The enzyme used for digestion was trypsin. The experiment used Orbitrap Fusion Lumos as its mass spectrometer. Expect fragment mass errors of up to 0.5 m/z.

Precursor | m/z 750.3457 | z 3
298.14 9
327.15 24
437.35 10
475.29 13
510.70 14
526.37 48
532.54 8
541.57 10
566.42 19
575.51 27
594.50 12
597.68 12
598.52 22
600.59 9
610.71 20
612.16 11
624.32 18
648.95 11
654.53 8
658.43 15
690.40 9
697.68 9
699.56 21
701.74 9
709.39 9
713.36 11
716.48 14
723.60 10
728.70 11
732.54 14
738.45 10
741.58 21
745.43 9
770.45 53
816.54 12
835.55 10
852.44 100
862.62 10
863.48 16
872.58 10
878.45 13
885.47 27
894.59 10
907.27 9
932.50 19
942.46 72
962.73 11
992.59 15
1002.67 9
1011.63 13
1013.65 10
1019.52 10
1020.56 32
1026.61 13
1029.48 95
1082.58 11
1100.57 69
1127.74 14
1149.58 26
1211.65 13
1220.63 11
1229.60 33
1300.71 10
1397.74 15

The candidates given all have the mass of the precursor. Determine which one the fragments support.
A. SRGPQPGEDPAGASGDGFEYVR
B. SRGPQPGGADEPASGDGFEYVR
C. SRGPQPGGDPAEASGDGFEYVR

Final answer: C, SRGPQPGGDPAEASGDGFEYVR.

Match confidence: 99%
Fragment ions:
y3: 437.35
y5: 713.36
y6: 770.45
y7: 885.47
y8: 942.46
y9: 1029.48
y10: 1100.57
y11: 1229.60
y12: 1300.71
y13: 1397.74
y13²⁺: 699.56
y17²⁺: 862.62
b5: 526.37
b9: 852.44
b10²⁺: 475.29
b11: 1020.56
b11²⁺: 510.70
b12: 1149.58
b12²⁺: 575.51
b13: 1220.63
b13²⁺: 610.71
b14²⁺: 654.53
b19²⁺: 907.27
y10-H2O: 1082.58
b10-NH3: 932.50
a8: 709.39
y4 or b12-H2O²⁺: 566.42